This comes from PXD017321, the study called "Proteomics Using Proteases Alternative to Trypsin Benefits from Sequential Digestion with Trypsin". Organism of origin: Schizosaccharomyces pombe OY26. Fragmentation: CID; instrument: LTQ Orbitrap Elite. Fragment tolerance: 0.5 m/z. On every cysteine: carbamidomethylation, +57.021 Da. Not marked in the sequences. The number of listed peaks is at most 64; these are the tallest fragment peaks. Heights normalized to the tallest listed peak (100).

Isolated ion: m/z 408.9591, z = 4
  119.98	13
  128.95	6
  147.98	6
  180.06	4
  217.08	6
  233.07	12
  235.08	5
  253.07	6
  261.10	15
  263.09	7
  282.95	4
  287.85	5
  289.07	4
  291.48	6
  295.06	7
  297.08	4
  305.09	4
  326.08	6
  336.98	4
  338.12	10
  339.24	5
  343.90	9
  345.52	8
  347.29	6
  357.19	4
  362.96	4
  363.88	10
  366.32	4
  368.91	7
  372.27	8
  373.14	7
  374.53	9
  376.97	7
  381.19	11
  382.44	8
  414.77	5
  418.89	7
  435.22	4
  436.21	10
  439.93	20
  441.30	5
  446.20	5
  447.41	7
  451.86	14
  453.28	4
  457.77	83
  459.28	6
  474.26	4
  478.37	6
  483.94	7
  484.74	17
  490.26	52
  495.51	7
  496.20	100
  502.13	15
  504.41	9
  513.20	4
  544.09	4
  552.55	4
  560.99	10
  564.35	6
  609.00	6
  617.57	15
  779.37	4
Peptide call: FDHLNKVSQKCKE
Confidence: confident, 99%
Modified residues: only the fixed ones
Monoisotopic mass: 1631.8090 Da
Mass error: -1.0 ppm
Matched intensity: 46%
Bond coverage: 8 of 12
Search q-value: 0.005
Measured neutral mass: 1631.807 Da
Residues whose order the peaks leave open: F1-D2, N5-K6, S8-Q9, C11-K12
Peaks accounted for: imm. F (119.98); y1 (147.98); a2 (235.08); b2 (263.09); a3 (372.27); y9^3+ (374.53); y6-H2O^2+ (381.19); y3 (436.21); y7^2+ (439.93); y11^3+ (457.77); y12^3+ or b12^3+ (496.20); b4 (513.20); y9^2+ (560.99); y4 (564.35); y10^2+ (617.57); y6 (779.37)